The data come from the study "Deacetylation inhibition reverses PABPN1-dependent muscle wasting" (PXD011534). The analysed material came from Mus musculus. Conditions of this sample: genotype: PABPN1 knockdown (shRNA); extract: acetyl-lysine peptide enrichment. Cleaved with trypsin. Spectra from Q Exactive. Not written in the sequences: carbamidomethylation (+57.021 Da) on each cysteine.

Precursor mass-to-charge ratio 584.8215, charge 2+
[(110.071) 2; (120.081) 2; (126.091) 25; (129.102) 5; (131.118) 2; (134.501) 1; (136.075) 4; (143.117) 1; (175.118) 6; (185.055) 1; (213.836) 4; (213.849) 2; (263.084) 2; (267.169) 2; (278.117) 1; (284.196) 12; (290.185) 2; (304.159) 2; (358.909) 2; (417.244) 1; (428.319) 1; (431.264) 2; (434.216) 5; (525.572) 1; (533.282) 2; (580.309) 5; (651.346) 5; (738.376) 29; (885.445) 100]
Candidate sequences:
- LK(ac)FSAYLER (0.99)
Modifications: acetylation on K2
Mass error: -0.3 ppm
Matched intensity: 88%
Backbone bonds with an ion: 7 of 8
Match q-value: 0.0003
Taxon: Mus musculus
Fragment ions: y1+ 175.118 | y2+ 304.159 | y3+ 417.244 | y4+ 580.309 | y5+ 651.346 | y6+ 738.376 | y7+ 885.445 | b2+ 284.196 | b3+ 431.264 | y7-H2O++ 434.216 | b2-NH3+ 267.169 | immonium F 120.081 | immonium K(ac)-NH3 126.091 | immonium Y 136.075 | immonium K(ac) 143.117